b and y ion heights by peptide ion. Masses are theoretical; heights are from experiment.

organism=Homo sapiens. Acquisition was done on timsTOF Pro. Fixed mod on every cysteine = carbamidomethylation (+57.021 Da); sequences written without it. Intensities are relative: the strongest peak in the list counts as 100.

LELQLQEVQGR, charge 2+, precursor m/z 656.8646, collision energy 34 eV
[232.140, 31] (y2);
[243.134, 24] (b2);
[356.218, 35] (b3);
[360.199, 41] (y3);
[459.267, 54] (y4);
[484.277, 72] (b4);
[588.310, 90] (y5);
[597.361, 24] (b5);
[716.369, 100] (y6);
[725.419, 17] (b6);
[829.453, 92] (y7);
[854.462, 28] (b7);
[953.530, 7] (b8);
[957.511, 39] (y8);
[1070.595, 17] (y9);
[1081.589, 16] (b9)

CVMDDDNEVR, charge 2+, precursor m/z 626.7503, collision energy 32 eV
[274.187, 70] (y2);
[391.147, 82] (b3);
[517.273, 100] (y4);
[632.300, 38] (y5);
[736.228, 55] (b6);
[747.327, 16] (y6);
[862.354, 84] (y7);
[993.394, 62] (y8);
[1092.463, 57] (y9)

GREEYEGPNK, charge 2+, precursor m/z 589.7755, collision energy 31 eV
[261.156, 100] (y2);
[343.172, 63] (b3);
[358.208, 70] (y3);
[472.215, 54] (b4);
[635.278, 49] (b5);
[764.321, 71] (b6);
[821.342, 45] (b7);
[1032.438, 46] (b9)